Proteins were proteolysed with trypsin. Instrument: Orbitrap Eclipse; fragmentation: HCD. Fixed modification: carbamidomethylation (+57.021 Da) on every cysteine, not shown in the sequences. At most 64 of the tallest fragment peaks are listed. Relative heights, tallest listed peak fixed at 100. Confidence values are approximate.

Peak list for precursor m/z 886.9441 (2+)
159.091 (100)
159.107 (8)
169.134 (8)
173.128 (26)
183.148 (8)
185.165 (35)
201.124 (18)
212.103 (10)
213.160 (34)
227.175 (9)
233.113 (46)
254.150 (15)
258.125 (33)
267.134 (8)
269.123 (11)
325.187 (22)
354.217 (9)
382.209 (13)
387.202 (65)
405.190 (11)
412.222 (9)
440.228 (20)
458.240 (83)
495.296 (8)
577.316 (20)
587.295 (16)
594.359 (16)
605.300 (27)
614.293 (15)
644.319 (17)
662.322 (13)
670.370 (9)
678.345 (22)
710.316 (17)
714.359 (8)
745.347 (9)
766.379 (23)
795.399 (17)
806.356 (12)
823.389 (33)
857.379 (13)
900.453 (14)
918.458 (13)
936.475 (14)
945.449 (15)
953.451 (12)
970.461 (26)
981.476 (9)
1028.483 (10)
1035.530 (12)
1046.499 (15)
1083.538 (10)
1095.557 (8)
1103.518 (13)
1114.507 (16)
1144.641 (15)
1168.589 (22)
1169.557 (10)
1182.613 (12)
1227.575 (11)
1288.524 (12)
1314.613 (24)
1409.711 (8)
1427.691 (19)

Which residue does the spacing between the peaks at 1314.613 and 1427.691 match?
The match is leucine or isoleucine (L/I): gap 113.078, residue mass 113.084.

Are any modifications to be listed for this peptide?
No.

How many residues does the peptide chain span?
17 amino acid residues.

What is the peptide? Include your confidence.
- SIWAFGPDATGPNILVD | 0.99

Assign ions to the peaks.
233.113 y2, 670.370 y6, 1168.589 y12, 201.124 b2, 387.202 b3, 458.240 b4, 605.300 b5, 662.322 b6, 945.449 b9, 1046.499 b10, 1103.518 b11, 1314.613 b13, 1427.691 b14, 440.228 b4-H2O, 587.295 b5-H2O, 644.319 b6-H2O, 1028.483 b10-H2O, 173.128 a2, 577.316 a5, 185.165 LV-CO internal, 212.103 PN internal, 213.160 LV internal, 227.175 IL internal, 258.125 WA internal, 269.123 GPN internal, 325.187 PNI internal, 382.209 GPNI internal, 405.190 WAF internal, 159.091 W immonium

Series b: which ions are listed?
b2, b3, b4, b5, b6, b9, b10, b11, b13 and b14.

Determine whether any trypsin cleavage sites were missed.
Zero missed sites.

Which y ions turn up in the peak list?
y2, y6 and y12.

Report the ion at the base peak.
You are looking at W immonium at m/z 159.091, which corresponds to the immonium ion of tryptophan.